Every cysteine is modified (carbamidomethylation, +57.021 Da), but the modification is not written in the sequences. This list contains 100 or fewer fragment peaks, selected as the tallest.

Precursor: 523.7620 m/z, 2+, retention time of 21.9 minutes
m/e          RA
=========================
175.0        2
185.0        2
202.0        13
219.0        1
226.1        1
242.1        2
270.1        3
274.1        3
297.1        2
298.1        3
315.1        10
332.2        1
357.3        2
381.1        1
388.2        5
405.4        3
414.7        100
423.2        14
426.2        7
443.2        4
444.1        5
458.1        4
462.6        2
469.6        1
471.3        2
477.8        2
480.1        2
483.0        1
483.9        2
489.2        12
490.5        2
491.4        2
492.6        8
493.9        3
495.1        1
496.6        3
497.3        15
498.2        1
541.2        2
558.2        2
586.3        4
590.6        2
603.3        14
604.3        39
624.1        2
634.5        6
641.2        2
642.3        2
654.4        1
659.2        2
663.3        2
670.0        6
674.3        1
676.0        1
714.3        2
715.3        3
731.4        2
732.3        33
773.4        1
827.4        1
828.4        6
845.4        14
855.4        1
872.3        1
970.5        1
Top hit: SNLQDTNVR, probability 99%
Modifications: none; Theoretical neutral mass: 1045.5152 Da; Error: -5.5 ppm; Matched intensity: 68%; Neutral mass: 1045.509 Da; Order not fixed by the main ion series: S1-N2, V8-R9
Peak labels: 274.1 y2; 388.2 y3; 489.2 y4; 604.3 y5; 732.3 y6; 845.4 y7; 423.2 y7^2; 202.0 b2; 315.1 b3; 443.2 b4; 558.2 b5; 586.3 y5-H2O; 715.3 y6-NH3; 828.4 y7-NH3; 414.7 y7-H2O^2; 298.1 b3-NH3; 426.2 b4-NH3

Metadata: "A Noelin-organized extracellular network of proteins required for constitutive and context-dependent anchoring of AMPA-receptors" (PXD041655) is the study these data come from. Species listed for the study: Mus musculus and Rattus norvegicus. Sample conditions: method: Orbitrap Elite, nanoLC-MS/MS, CID top-10, positive; genotype: wild type; treatment: affinity purification with anti-His-tag antibody. The sample was digested using trypsin. Tandem mass spectra were obtained by CID. The fragment scans are low resolution (about ±0.5 m/z).